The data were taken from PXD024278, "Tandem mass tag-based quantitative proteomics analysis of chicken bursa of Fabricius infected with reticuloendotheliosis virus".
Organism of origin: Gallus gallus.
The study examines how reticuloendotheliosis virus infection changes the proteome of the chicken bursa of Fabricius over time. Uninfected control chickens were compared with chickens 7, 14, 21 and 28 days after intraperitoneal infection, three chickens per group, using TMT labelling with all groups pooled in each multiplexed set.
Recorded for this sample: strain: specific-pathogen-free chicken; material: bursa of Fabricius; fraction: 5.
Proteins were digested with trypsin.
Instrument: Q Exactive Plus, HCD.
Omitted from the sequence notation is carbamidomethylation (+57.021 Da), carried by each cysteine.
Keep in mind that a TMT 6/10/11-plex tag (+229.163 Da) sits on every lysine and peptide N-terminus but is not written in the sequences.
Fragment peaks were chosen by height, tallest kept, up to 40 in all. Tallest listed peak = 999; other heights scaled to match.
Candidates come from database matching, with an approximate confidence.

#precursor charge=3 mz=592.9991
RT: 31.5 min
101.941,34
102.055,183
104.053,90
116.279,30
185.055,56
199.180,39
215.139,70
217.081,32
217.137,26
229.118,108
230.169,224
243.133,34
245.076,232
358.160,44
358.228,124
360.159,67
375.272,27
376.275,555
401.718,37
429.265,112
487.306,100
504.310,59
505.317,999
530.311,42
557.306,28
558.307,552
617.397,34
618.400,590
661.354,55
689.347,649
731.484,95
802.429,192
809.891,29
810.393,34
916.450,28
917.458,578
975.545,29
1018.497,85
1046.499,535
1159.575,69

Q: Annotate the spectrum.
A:
376.28: y1
505.32: y2
618.40: y3
731.48: y4
975.55: y6
358.23: b1
429.27: b2
558.31: b3
689.35: b4
802.43: b5
917.46: b6
1046.50: b7
1159.58: b8
487.31: y2-H2O
530.31: a3
661.35: a4
215.14: int EL-CO
217.08: int DE-CO
229.12: int LD
243.13: int EL
245.08: int DE
358.16: int LDE
360.16: int MLD
102.06: immonium E
104.05: immonium M
230.17: tag ion

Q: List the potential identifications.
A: QAEMLDELLEK 0.99

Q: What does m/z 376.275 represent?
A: Assignment for m/z 376.275: y1, i.e. the last residue (K), charge 1+.

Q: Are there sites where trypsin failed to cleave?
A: None present.